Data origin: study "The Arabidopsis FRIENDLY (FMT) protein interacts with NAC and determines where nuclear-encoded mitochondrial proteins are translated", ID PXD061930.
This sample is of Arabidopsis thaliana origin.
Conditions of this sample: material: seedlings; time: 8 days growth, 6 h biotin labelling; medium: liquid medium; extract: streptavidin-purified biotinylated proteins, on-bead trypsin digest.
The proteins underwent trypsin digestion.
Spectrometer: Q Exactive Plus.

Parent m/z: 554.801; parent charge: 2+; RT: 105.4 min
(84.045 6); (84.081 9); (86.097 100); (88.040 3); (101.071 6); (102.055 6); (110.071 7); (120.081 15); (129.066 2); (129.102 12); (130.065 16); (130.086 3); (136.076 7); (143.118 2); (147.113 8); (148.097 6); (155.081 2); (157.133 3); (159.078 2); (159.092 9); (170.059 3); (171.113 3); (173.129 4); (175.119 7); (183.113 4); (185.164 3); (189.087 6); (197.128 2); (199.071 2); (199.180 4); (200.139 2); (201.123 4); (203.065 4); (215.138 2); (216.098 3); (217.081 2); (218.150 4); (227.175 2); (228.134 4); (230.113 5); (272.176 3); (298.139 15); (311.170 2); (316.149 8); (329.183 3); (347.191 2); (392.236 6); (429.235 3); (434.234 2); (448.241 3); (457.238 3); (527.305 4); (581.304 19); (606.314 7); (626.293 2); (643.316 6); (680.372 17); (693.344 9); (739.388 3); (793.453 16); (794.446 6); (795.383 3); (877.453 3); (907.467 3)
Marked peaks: 86.10 -> imm L/I, 581.30 -> y5, 680.37 -> y6, 793.45 -> y7, 120.08 -> imm F, 298.14 -> b3-18, 316.15 -> b3, 175.12 -> y1, 189.09 -> internal-ST, 199.18 -> internal-LL-28, 183.11 -> internal-SL-18, 201.12 -> internal-SL, 173.13 -> internal-SL-28, 203.07 -> b2, 429.24 -> b4, 88.04 -> a1, 227.18 -> internal-LL, 434.23 -> y4
Peptide: DSLLVFSTAR
Confidence: very likely, 95%
Other contenders: nothing close
Molecular formula: C49H81N13O16; Calculated mass: 1107.5924 Da; Backbone bonds with an ion: 6 of 9; Precursor neutral mass: 1107.587 Da